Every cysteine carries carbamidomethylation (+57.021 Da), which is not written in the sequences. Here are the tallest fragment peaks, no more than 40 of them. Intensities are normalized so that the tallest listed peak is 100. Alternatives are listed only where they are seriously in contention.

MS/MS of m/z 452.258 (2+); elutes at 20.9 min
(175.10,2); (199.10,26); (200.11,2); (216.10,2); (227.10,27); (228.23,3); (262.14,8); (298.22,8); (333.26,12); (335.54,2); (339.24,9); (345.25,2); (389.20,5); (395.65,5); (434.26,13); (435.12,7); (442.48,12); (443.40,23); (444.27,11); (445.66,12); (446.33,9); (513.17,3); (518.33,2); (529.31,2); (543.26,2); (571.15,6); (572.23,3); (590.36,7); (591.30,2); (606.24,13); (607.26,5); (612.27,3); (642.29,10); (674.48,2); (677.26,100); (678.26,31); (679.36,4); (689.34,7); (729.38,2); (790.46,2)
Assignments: 175.10 (y1 +R); 262.14 (y2 +S); 333.26 (y3 +A); 446.33 (y4 +I); 606.24 (y5 +C); 677.26 (y6 +A); 339.24 (y6^2); 790.46 (y7 +L); 395.65 (y7^2); 227.10 (b2 +LL); 298.22 (b3 +A); 571.15 (b5 +CI); 642.29 (b6 +A); 729.38 (b7 +S); 199.10 (a2); 443.40 (p-H2O^2); 572.23 (b5 iso1); 607.26 (y5 iso1); 678.26 (y6 iso1)
Candidate: LLACIASR, probability 90%
Backbone bonds with an ion: 7 of 7
Residues whose order the peaks leave open: none

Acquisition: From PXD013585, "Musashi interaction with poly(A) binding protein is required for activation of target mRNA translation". Sampled organism(s): Xenopus laevis. Sample details: material: oocytes; extract: glutathione pull-down, in-gel tryptic digest. Proteolysis: trypsin. Note that the instrument was LTQ Orbitrap Velos. Expect fragment mass errors of up to 0.5 m/z.